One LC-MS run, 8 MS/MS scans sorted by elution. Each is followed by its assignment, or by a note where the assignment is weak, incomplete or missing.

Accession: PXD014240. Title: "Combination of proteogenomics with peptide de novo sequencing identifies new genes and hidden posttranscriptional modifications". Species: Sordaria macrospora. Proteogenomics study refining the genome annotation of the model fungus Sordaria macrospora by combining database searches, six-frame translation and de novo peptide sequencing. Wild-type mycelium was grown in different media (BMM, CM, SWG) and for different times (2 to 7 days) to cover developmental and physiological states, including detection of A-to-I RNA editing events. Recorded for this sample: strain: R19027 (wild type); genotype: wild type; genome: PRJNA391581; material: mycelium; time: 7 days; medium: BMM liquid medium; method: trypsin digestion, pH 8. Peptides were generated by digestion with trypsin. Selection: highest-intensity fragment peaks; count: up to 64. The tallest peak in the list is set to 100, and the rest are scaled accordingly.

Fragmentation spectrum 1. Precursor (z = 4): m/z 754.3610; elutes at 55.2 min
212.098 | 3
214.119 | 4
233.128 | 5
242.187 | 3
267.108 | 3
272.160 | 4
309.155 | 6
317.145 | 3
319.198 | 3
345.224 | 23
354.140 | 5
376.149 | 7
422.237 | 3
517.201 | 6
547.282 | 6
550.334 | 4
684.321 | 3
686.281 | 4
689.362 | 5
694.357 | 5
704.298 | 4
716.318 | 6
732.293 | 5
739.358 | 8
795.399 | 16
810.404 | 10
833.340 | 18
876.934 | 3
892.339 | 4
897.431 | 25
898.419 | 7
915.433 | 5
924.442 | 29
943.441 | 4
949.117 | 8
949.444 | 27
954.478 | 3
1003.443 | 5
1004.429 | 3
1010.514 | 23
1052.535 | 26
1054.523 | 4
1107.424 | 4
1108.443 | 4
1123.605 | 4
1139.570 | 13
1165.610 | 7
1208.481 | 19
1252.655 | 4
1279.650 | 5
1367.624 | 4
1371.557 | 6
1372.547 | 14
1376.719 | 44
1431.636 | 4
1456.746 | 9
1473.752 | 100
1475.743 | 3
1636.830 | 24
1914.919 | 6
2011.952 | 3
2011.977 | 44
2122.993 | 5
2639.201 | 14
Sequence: AVTSQYSHEPYDYPPNIKETFSDLGR
Assignment confidence: confident
Alternatives: n/a
Elemental formula: C135H196N34O45
Monoisotopic mass: 3013.4094 Da
Matched intensity: 65%
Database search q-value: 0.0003
Taxon: Sordaria macrospora
Observed mass: 3013.415 Da
Cleavage: one end was not made by the enzyme
Marked peaks: 345.224 -> y(3), 547.282 -> y(5), 694.357 -> y(6), 795.399 -> y(7), 924.442 -> y(8), 1052.535 -> y(9), 1165.610 -> y(10), 1279.650 -> y(11), 1376.719 -> y(12), 1473.752 -> y(13), 1636.830 -> y(14), 1914.919 -> y(16), 2011.977 -> y(17), 272.160 -> b(3), 1003.443 -> b(9), 1456.746 -> y(13)-NH3, 810.404 -> y(14)-NH3 2+, 949.444 -> y(16)-NH3 2+, 2122.993 -> y(18)-H2O, 2639.201 -> y(22)-NH3, 242.187 -> int(IK), 267.108 -> int(HE), 309.155 -> int(PPN), 317.145 -> int(TSQ), 354.140 -> int(SHE), 376.149 -> int(PYD), 422.237 -> int(PPNI), 517.201 -> int(YSHE), 550.334 -> int(PPNIK)

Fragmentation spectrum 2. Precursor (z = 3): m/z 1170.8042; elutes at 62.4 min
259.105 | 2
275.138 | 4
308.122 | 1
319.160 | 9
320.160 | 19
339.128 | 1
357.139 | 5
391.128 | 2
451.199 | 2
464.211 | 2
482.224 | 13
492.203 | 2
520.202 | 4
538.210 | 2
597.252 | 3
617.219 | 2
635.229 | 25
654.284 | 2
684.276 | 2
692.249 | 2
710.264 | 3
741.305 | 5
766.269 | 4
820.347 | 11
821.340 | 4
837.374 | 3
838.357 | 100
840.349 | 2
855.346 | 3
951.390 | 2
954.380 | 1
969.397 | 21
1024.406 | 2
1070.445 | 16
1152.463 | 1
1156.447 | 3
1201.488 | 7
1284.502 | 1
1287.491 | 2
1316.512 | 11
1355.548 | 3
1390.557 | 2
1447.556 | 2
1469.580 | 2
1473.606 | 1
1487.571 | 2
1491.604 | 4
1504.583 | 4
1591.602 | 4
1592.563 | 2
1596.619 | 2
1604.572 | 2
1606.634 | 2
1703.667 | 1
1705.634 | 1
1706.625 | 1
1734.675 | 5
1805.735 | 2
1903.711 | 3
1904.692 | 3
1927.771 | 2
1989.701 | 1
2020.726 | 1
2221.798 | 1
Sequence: GYVMSDWNAQHTTNGAANSGMDMTMPGSDYN(+0.98)GK isolated at M+1
Assignment confidence: probable
Alternatives: n/a
Elemental formula: C144H213N41O54S4
Monoisotopic mass: 3508.4064 Da
Matched intensity: 80%
Taxon: Sordaria macrospora
Observed mass: 3509.391 Da (M+1 peak)
Marked peaks: 319.160 -> y(3), 482.224 -> y(4), 597.252 -> y(5), 684.276 -> y(6), 741.305 -> y(7), 838.357 -> y(8), 969.397 -> y(9), 1070.445 -> y(10), 1201.488 -> y(11), 1316.512 -> y(12), 1447.556 -> y(13), 1504.583 -> y(14), 1591.602 -> y(15), 1705.634 -> y(16), 320.160 -> b(3), 451.199 -> b(4), 1024.406 -> b(9), 1152.463 -> b(10), 1491.604 -> b(13), 464.211 -> y(4)-H2O, 820.347 -> y(8)-H2O, 951.390 -> y(9)-H2O, 1487.571 -> y(14)-NH3, 821.340 -> b(7)-H2O, 1473.606 -> b(13)-H2O, 259.105 -> int(NSG), 357.139 -> int(PGSD), 391.128 -> int(SGMD), 520.202 -> int(PGSDY), 635.229 -> int(PGSDYN(+0.98)), 1706.625 -> y(16) 13C

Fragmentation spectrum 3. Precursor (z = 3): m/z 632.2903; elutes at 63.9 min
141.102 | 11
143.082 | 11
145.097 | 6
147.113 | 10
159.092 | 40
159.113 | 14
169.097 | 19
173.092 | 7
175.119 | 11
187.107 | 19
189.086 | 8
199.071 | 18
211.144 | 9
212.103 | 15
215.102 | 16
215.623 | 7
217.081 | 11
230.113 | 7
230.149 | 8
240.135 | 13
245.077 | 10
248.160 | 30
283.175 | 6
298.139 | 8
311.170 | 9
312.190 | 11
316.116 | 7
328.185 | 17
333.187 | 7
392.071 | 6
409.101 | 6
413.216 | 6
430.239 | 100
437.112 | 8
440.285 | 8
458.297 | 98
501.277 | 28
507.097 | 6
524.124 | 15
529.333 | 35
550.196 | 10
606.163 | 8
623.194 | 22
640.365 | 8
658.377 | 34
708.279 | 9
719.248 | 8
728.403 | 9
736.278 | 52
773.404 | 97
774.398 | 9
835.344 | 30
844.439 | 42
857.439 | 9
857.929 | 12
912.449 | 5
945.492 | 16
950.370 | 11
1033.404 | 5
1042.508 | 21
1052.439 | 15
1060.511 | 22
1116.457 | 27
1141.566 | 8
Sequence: WC(+119.00)DVLVDTADEAPLTK
Assignment confidence: probable
Alternatives: n/a
Elemental formula: C81H127N19O29S2
Monoisotopic mass: 1893.8489 Da
Matched intensity: 69%
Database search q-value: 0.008
Taxon: Sordaria macrospora
Observed mass: 1893.849 Da
Marked peaks: 147.113 -> y(1), 248.160 -> y(2), 458.297 -> y(4), 529.333 -> y(5), 658.377 -> y(6), 773.404 -> y(7), 844.439 -> y(8), 945.492 -> y(9), 1060.511 -> y(10), 409.101 -> b(2), 524.124 -> b(3), 623.194 -> b(4), 736.278 -> b(5), 835.344 -> b(6), 950.370 -> b(7), 230.149 -> y(2)-H2O, 440.285 -> y(4)-H2O, 640.365 -> y(6)-H2O, 1042.508 -> y(10)-H2O, 1141.566 -> y(11)-H2O, 1033.404 -> b(8)-H2O, 708.279 -> a(5), 141.102 -> int(AP-CO), 145.097 -> int(TA-CO), 169.097 -> int(AP), 173.092 -> int(TA), 187.107 -> int(DV-CO), 189.086 -> int(DT-CO), 199.071 -> int(DT-H2O), 211.144 -> int(PL), 215.102 -> int(DV), 217.081 -> int(DT), 245.077 -> int(DE), 298.139 -> int(EAP), 312.190 -> int(PLT), 328.185 -> int(DVL), 437.112 -> int(C(+119.00)DV), 550.196 -> int(C(+119.00)DVL), 159.092 -> imm W

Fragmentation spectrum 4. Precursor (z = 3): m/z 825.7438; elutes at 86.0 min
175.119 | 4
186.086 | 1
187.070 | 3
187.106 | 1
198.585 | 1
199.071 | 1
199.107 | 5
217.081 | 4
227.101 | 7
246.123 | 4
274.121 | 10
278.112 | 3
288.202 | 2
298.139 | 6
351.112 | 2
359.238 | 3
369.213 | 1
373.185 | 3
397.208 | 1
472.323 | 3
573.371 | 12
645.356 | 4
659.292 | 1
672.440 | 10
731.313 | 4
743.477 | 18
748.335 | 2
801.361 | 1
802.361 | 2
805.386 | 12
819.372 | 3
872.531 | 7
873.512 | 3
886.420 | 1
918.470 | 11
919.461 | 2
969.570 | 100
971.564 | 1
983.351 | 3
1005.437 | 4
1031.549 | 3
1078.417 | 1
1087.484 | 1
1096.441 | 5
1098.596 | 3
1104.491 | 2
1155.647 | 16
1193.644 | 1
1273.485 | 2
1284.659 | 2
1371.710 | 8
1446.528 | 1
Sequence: SWVW(+3.99)NAAADVSEGEPEAVTLAIR
Assignment confidence: probable
Alternatives: n/a
Elemental formula: C109H167N29O37
Monoisotopic mass: 2474.2078 Da
Matched intensity: 82%
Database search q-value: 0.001
Taxon: Sordaria macrospora
Observed mass: 2474.210 Da
Marked peaks: 175.119 -> y(1), 288.202 -> y(2), 359.238 -> y(3), 472.323 -> y(4), 573.371 -> y(5), 672.440 -> y(6), 743.477 -> y(7), 872.531 -> y(8), 969.570 -> y(9), 1098.596 -> y(10), 1155.647 -> y(11), 1284.659 -> y(12), 1371.710 -> y(13), 274.121 -> b(2), 373.185 -> b(3), 748.335 -> b(6), 819.372 -> b(7), 1005.437 -> b(9), 1104.491 -> b(10), 659.292 -> b(5)-H2O, 731.313 -> b(6)-NH3, 801.361 -> b(7)-H2O, 802.361 -> b(7)-NH3, 1087.484 -> b(10)-NH3, 246.123 -> a(2), 186.086 -> int(NA), 187.070 -> int(AD), 187.106 -> int(VS), 199.071 -> int(SE-H2O), 199.107 -> int(EP-CO), 217.081 -> int(SE), 227.101 -> int(EP), 298.139 -> int(PEA), 397.208 -> int(PEAV)

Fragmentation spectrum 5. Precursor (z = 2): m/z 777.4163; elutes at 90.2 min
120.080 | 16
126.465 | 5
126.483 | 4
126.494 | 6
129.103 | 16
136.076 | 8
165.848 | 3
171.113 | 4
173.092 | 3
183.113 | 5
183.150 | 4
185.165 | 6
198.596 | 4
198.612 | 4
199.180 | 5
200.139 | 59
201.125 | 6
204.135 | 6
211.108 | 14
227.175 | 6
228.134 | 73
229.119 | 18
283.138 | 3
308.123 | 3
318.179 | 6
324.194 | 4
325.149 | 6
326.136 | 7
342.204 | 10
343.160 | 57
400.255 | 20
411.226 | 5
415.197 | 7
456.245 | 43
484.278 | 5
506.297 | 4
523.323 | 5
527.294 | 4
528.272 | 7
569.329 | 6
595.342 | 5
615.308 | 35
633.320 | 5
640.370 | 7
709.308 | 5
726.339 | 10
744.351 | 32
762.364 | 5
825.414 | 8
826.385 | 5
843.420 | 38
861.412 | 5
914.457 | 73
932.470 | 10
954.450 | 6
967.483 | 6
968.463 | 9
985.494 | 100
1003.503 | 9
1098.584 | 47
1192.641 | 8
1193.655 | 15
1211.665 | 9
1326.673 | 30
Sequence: no reliable match
Observed mass: 1552.818 Da

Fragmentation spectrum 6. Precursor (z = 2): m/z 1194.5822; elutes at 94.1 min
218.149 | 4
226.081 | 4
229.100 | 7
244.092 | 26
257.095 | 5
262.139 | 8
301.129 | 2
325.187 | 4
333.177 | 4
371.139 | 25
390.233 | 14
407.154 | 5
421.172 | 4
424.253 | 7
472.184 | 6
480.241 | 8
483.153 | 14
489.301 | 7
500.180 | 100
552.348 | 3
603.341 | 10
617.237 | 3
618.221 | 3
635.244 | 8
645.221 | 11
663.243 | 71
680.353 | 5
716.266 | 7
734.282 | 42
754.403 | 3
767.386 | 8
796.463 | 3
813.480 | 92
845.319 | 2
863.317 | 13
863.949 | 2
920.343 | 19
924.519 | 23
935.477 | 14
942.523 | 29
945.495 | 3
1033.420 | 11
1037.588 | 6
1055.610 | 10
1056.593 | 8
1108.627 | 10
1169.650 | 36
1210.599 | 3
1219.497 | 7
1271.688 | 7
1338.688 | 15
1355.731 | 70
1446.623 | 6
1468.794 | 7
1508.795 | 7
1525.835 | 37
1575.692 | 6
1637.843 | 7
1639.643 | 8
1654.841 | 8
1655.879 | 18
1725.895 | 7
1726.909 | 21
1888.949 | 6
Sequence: C(+39.99)INEYAEGIWNIEPLNVKDK
Assignment confidence: likely
Alternatives: n/a
Observed mass: 2387.150 Da
Marked peaks: 262.139 -> y(2), 390.233 -> y(3), 489.301 -> y(4), 603.341 -> y(5), 813.480 -> y(7), 942.523 -> y(8), 1055.610 -> y(9), 1169.650 -> y(10), 1355.731 -> y(11), 1468.794 -> y(12), 1525.835 -> y(13), 1725.895 -> y(15), 1888.949 -> y(16), 257.095 -> b(2), 371.139 -> b(3), 500.180 -> b(4), 663.243 -> b(5), 734.282 -> b(6), 863.317 -> b(7), 920.343 -> b(8), 1033.420 -> b(9), 1219.497 -> b(10), 1446.623 -> b(12), 1575.692 -> b(13), 796.463 -> y(7)-NH3, 924.519 -> y(8)-H2O, 1037.588 -> y(9)-H2O, 1338.688 -> y(11)-NH3, 1508.795 -> y(13)-NH3, 754.403 -> y(13)-H2O 2+, 1637.843 -> y(14)-NH3, 483.153 -> b(4)-NH3, 716.266 -> b(6)-H2O, 845.319 -> b(7)-H2O, 229.100 -> a(2), 472.184 -> a(4), 635.244 -> a(5), 226.081 -> int(NE-H2O), 244.092 -> int(NE), 301.129 -> int(WN), 325.187 -> int(PLN), 407.154 -> int(NEY), 421.172 -> int(YAEG), 424.253 -> int(PLNV), 552.348 -> int(PLNVK)

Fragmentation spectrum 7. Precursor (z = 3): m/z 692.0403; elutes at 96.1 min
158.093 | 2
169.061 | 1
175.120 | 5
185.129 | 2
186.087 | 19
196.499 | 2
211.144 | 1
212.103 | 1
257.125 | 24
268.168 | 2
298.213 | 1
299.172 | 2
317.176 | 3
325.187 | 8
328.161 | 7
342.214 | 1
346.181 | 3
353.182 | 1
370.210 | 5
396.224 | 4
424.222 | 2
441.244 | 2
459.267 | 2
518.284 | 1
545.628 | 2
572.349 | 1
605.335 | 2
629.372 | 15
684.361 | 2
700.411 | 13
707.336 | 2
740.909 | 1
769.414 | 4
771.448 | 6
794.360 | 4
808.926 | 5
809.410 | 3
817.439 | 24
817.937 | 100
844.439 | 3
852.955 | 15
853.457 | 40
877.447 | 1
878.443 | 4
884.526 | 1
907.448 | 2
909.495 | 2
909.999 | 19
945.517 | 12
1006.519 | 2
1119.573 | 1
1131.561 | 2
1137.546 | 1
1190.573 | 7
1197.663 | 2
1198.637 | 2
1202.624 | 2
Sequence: ANALAPGLFPSELAAGLIGNR, carrying a sodium ion in place of a proton (+21.982 Da) at an undetermined site
Assignment confidence: probable
Alternatives: n/a
Taxon: Sordaria macrospora
Observed mass: 2073.099 Da
Marked peaks: 175.120 -> y(1), 346.181 -> y(3), 459.267 -> y(4), 572.349 -> y(5), 629.372 -> y(6), 700.411 -> y(7), 771.448 -> y(8), 884.526 -> y(9), 518.284 -> y(10) 2+, 817.439 -> y(16) 2+, 852.955 -> y(17) 2+, 909.495 -> y(18) 2+, 186.087 -> b(2), 257.125 -> b(3), 370.210 -> b(4), 441.244 -> b(5), 1190.573 -> b(12), 1202.624 -> y(12)-NH3, 808.926 -> y(16)-NH3 2+, 844.439 -> y(17)-NH3 2+, 169.061 -> b(2)-NH3, 353.182 -> b(4)-NH3, 424.222 -> b(5)-NH3, 158.093 -> a(2), 342.214 -> a(4), 268.168 -> int(PGL), 299.172 -> int(NAL)

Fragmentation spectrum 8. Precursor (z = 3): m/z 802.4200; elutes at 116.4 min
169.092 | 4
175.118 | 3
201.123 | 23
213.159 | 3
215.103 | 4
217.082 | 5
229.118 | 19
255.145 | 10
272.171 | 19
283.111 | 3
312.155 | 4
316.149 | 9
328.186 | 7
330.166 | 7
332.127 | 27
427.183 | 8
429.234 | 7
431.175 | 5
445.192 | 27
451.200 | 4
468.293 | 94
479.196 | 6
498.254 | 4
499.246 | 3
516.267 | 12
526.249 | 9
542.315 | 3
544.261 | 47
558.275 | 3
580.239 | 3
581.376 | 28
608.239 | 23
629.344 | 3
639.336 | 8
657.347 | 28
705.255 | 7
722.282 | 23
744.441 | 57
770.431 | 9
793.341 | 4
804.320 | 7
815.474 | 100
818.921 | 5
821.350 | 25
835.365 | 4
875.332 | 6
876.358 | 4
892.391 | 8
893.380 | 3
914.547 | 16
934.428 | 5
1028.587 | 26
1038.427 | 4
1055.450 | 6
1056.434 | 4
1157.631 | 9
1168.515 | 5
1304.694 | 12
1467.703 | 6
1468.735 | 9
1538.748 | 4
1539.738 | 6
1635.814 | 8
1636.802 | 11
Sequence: DLTDVIIPAM(+31.99)FENVAYIPVPR
Assignment confidence: probable
Alternatives: n/a
Elemental formula: C110H173N25O33S
Monoisotopic mass: 2404.2348 Da
Matched intensity: 82%
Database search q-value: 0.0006
Taxon: Sordaria macrospora
Observed mass: 2404.238 Da
Marked peaks: 175.118 -> y(1), 272.171 -> y(2), 468.293 -> y(4), 581.376 -> y(5), 744.441 -> y(6), 815.474 -> y(7), 914.547 -> y(8), 1028.587 -> y(9), 1157.631 -> y(10), 1304.694 -> y(11), 1538.748 -> y(13), 1635.814 -> y(14), 229.118 -> b(2), 330.166 -> b(3), 445.192 -> b(4), 544.261 -> b(5), 657.347 -> b(6), 770.431 -> b(7), 255.145 -> y(2)-NH3, 312.155 -> b(3)-H2O, 427.183 -> b(4)-H2O, 526.249 -> b(5)-H2O, 639.336 -> b(6)-H2O, 201.123 -> a(2), 516.267 -> a(5), 213.159 -> int(VI), 215.103 -> int(DV), 217.082 -> int(TD), 316.149 -> int(TDV), 328.186 -> int(DVI), 332.127 -> int(PAM(+31.99)), 429.234 -> int(LTDV), 479.196 -> int(PAM(+31.99)F), 608.239 -> int(PAM(+31.99)FE), 722.282 -> int(PAM(+31.99)FEN), 1539.738 -> y(13) 13C